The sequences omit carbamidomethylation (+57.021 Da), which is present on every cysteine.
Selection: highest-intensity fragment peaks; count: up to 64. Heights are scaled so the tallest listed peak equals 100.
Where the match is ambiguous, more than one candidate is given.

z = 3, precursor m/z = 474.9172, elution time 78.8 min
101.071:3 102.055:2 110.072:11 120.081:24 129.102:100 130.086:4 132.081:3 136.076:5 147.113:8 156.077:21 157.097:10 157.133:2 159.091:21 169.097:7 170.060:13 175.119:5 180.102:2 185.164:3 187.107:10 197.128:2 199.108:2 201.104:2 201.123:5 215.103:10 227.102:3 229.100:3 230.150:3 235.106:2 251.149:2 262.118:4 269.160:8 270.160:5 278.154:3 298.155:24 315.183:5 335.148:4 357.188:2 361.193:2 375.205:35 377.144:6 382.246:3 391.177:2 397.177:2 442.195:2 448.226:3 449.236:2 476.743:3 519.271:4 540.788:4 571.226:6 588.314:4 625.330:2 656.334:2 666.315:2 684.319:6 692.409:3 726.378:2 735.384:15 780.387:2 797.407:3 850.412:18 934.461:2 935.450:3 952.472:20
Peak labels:
y1 +H 156.077
y2 +L 269.160
y3 +I 382.246
y5 +NE 625.330
y6 +T 726.378
y8 +PE 952.472
y8++ 476.743
y9++ +K 540.788
b2 +GV 157.097
y2-H2O 251.149
y8-H2O 934.461
y8-NH3 935.450
a2 129.102
a3 315.183
int. PE-CO 199.108
int. PE 227.102
int. PETN 442.195
int. PETNEI 684.319
immonium E 102.055
immonium H 110.072
immonium W 159.091
Candidate: GVWKPETNEILH
Estimated probability: 99%
Modified residues: none; Elemental formula: C65H99N17O19; Calculated monoisotopic mass: 1421.7303 Da; Error: -0.4 ppm; Matched intensity: 46%; Cleavages seen: 8 of 11; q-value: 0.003; Protein: Trimeric intracellular cation channel type A (Tmem38a, Q3TMP8); Measured neutral mass: 1421.730 Da; Cleavage: one end was not made by the enzyme; Order taken from the database: G1-V2, P5-E6, N8-E9

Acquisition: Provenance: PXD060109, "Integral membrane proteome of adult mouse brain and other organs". Sample from Mus musculus. Sample details: genotype: wild type; material: skeletal muscle; extract: integral membrane fraction (carbonate-extracted); time: adult. The proteins had been digested by trypsin.